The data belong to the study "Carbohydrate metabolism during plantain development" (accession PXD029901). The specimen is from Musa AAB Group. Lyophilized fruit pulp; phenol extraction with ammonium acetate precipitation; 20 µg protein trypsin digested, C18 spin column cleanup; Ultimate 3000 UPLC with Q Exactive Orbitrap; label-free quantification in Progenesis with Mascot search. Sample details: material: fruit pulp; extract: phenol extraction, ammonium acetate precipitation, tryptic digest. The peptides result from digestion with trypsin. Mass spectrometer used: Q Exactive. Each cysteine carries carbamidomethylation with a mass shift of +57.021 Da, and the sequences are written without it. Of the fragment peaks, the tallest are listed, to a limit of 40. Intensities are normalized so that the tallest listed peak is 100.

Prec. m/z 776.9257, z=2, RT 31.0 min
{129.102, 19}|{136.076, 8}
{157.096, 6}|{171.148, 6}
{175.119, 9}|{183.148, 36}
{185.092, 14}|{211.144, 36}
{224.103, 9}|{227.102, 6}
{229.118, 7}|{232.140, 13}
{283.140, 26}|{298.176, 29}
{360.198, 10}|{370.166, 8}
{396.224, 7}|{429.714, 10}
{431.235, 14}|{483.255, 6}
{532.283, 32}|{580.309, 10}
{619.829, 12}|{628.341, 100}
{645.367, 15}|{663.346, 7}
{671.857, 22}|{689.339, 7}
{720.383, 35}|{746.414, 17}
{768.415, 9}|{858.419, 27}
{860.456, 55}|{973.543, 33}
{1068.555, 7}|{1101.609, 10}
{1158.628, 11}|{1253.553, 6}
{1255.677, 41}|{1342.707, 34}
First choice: LPSPGQINTITAQGR (0.99)
Formula: C66H113N21O22
Share of listed intensity explained: 84%
Bond coverage: 14 of 14
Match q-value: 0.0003
Protein: Pectinesterase (GSMUA_208570.1, A0A804I8T8)
Location: 360-374
Order not shown by the fragments: none
Annotation:
- 175.119: y(1)
- 232.140: y(2)
- 360.198: y(3)
- 431.235: y(4)
- 532.283: y(5)
- 645.367: y(6)
- 746.414: y(7)
- 860.456: y(8)
- 973.543: y(9)
- 1101.609: y(10)
- 1158.628: y(11)
- 1255.677: y(12)
- 628.341: y(12)²⁺
- 1342.707: y(13)
- 671.857: y(13)²⁺
- 720.383: y(14)²⁺
- 211.144: b(2)
- 298.176: b(3)
- 580.309: b(6)
- 619.829: y(12)-NH3²⁺
- 663.346: y(13)-NH3²⁺
- 183.148: a(2)
- 768.415: precursor-NH3²⁺
- 157.096: internal PS-CO
- 185.092: internal PS
- 283.140: internal PGQ
- 396.224: internal PGQI